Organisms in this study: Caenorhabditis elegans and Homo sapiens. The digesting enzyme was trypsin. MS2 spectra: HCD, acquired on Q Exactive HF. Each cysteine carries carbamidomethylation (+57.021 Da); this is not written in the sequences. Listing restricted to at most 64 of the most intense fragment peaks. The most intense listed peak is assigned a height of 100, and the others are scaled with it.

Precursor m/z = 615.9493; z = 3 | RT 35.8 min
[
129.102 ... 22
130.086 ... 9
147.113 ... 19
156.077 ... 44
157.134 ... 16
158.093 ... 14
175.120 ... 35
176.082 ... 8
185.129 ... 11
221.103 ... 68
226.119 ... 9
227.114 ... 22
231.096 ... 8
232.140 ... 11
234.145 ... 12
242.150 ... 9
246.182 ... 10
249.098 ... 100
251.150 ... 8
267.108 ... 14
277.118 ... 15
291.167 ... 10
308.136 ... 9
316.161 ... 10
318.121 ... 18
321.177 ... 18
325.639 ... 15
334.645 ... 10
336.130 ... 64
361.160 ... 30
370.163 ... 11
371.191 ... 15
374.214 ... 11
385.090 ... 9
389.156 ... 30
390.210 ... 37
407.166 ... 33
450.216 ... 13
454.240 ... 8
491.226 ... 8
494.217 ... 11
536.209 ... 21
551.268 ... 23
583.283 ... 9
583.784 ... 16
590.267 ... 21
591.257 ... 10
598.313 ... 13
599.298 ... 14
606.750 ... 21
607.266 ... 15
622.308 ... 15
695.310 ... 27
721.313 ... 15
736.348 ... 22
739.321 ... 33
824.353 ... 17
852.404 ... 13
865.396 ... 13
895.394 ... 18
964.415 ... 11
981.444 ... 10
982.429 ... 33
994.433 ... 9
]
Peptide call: CPVHSSALEENATESSK
Confidence in the match: 99%
Mods: only the fixed ones
Intensity explained: 27%
Cleavages seen: 12 of 16
Organism: Caenorhabditis elegans
Observed mass: 1844.826 Da
Marked peaks:
  739.321 b7
  361.160 b7-18^2
  551.268 y5
  129.102 y1-18
  736.348 y7
  147.113 y1
  321.177 y3
  721.313 b7-18
  325.639 b6-18^2
  622.308 y6
  450.216 y4
  865.396 y8
  852.404 b8
  234.145 y2
  494.217 b4
  370.163 b7^2
  981.444 b9
  334.645 b6^2
  994.433 y9
  130.086 y1-17
  491.226 b9^2